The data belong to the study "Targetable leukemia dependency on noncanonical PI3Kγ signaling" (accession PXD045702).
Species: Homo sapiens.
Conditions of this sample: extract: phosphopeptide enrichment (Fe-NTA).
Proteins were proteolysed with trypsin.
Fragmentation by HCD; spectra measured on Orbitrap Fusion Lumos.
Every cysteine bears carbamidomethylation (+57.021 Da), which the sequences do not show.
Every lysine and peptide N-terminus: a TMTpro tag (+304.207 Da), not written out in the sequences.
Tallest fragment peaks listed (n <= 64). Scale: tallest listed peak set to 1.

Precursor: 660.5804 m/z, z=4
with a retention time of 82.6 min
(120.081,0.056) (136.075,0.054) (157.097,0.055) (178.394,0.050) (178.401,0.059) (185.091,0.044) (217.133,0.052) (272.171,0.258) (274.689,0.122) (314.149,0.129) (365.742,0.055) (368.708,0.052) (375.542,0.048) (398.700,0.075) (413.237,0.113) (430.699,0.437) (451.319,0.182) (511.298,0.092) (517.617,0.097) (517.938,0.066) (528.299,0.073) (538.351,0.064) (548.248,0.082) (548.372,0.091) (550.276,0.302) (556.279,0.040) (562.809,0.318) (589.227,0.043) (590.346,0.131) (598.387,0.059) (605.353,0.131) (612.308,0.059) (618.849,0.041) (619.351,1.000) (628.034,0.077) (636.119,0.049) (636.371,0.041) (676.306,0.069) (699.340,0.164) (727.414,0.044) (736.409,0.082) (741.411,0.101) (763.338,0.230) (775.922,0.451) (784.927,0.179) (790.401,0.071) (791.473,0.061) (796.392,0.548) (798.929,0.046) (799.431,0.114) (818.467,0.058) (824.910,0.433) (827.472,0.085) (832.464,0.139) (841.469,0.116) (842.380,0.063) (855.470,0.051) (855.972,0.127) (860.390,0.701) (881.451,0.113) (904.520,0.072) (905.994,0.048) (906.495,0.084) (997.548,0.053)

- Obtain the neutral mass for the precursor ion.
  2638.292 Da = 4 × (m/z − 1.00728).

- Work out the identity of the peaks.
  y2 +PR 272.17, y4 +M(+15.99)E 548.25, y5 +Q 676.31, y6 +S 763.34, y7 +P 860.39, y7++ 430.70, b6++ 528.30, b10++ 790.40, b11+++ +S 556.28, y5-CH4SO 612.31, y6-CH4SO 699.34, y7-CH4SO 796.39, y7-H2O 842.38, y7-CH4SO++ 398.70, b7-H3PO4++ 562.81, b8-H3PO4++ 619.35, b10-H3PO4++ 741.41, b11-H3PO4++ 784.93, b11-H2O++ 824.91, b12-H3PO4++ 841.47, b12-H2O++ 881.45, b15-H3PO4++ 997.55, int. PS-CO 157.10, int. PS 185.09, int. PSQM(+15.99)E 589.23, Imm-F 120.08

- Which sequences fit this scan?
  1. ELTNRHS(+79.97)LPFSLPSQM(+15.99)EPR: very likely, 95%

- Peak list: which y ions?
  y2, y4, y5, y6 and y7.